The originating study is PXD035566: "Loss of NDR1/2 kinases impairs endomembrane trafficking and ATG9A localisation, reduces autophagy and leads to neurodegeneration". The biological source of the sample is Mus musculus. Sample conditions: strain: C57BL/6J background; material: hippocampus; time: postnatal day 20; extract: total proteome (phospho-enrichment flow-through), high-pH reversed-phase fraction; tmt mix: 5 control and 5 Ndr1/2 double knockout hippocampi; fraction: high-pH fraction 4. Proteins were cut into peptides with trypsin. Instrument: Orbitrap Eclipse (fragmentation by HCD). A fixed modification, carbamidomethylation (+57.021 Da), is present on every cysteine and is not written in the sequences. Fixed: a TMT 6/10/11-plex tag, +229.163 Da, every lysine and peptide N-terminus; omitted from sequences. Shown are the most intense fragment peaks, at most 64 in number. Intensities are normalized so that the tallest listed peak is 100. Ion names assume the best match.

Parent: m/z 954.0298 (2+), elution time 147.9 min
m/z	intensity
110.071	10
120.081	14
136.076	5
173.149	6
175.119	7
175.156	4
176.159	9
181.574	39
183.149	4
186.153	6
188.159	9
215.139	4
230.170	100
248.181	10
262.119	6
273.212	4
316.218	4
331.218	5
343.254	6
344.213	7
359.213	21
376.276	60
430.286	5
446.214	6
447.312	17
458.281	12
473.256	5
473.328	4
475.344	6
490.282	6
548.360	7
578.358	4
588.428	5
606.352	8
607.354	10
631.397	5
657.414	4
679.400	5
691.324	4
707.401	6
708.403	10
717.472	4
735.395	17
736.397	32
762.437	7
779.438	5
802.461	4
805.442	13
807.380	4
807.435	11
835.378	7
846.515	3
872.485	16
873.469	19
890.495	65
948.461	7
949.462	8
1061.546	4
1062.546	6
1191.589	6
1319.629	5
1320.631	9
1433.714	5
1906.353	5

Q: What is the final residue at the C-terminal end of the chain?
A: K, lysine.

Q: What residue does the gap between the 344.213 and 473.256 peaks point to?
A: Gap: 129.043 | Match: glutamate (E) | Residue mass: 129.043

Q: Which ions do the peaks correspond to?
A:
y1: 376.276
y2: 475.344
y3: 588.428
y4: 717.472
y5: 846.515
b1: 344.213
b2: 473.256
b3: 691.324
b5: 835.378
b6: 948.461
b7: 1061.546
b9: 1319.629
a1: 316.218
a5: 807.380
intact tag: 230.170
b6 M+1: 949.462

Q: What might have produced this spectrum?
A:
- NEW[Dioxidation]GSLLEELVK - highly likely